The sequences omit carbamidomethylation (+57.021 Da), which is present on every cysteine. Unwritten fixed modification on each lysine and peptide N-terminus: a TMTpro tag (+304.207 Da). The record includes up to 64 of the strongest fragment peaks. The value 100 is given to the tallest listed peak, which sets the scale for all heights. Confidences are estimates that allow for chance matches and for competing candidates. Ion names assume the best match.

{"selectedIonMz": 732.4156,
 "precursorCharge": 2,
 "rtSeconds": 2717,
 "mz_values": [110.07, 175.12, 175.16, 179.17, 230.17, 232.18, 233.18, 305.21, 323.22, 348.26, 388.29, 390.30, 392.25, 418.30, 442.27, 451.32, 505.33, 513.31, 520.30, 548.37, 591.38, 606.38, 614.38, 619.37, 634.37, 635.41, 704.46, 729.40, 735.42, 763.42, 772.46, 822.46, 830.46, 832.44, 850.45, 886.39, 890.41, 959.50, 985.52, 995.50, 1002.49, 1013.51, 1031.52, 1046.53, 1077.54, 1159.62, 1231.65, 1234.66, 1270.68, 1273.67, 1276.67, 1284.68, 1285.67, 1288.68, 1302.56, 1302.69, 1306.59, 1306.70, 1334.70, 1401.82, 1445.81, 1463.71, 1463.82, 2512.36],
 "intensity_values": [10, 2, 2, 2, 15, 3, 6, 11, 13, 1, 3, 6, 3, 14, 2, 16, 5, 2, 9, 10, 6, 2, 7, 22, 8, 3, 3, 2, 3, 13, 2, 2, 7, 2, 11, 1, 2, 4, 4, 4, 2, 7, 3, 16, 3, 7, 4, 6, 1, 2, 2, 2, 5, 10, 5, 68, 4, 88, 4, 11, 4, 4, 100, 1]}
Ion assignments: 451.32 (y1 +K), 614.38 (y2 +Y), 830.46 (y4 +ES), 959.50 (y5 +E), 1046.53 (y6 +S), 418.30 (b1 +L), 505.33 (b2 +S), 634.37 (b3 +E), 763.42 (b4 +E), 850.45 (b5 +S), 1013.51 (b6 +Y), 832.44 (b5-H2O), 995.50 (b6-H2O), 390.30 (a1), 606.38 (a3), 735.42 (a4), 822.46 (a5), 985.52 (a6), 1463.82 (p), 305.21 (intact tag)
Candidates, best first:
  LSEESYK [99%]
PTMs: only the fixed ones; Elemental formula: C53[13C]14H108N10[15N]4O21; Precursor mass error: +0.1 ppm; Matched intensity: 40%; Order taken from the database: none

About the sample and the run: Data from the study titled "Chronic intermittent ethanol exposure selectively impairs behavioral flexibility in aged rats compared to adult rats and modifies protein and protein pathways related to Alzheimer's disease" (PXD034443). Species: Rattus norvegicus. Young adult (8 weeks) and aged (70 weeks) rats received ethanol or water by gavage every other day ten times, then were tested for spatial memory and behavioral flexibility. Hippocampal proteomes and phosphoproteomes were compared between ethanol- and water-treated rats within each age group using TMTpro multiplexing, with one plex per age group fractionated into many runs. Sample conditions: material: hippocampus; time: aged (70 weeks old at start); tmt mix: ethanol gavage and water gavage rats; fraction: 23. The sample was digested using trypsin. Data acquired on Q Exactive HF.